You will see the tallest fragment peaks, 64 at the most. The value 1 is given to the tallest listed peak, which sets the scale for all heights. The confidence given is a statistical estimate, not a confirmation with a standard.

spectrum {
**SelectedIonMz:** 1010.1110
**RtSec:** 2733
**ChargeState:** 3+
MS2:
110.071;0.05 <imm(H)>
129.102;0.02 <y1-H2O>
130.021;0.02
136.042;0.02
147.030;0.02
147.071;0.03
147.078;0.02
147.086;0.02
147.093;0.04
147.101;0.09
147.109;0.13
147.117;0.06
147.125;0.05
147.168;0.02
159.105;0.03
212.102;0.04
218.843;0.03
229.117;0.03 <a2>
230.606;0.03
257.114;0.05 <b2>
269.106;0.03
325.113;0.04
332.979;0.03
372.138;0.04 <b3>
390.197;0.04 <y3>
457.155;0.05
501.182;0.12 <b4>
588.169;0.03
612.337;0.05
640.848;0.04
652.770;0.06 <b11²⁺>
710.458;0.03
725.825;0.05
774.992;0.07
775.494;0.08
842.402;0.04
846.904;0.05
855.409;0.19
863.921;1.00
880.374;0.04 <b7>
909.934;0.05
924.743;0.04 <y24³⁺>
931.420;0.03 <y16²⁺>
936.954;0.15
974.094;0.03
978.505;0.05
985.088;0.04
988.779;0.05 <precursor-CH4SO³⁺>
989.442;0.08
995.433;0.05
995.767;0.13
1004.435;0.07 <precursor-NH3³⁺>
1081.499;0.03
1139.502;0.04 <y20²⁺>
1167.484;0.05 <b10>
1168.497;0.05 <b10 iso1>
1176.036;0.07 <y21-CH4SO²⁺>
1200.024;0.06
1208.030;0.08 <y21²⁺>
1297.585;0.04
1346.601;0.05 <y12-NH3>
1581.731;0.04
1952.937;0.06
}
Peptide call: [Delta:H(2)C(2)]-TEDEIHEDTAHLM[Oxidation]TTSNNNSNNKNEK (confidence 0.35)
Precursor neutral mass: 3027.311 Da

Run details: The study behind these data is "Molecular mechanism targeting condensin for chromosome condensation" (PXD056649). Species: Saccharomyces cerevisiae. The sample: material: recombinant Sgo1 (350-590) with Ycg1 (6-932, delta 499-555)-Brn1 (384-529); treatment: BS3 crosslinking; extract: gel band, trypsin digest. enzyme=trypsin. These spectra were measured on Orbitrap Fusion Lumos.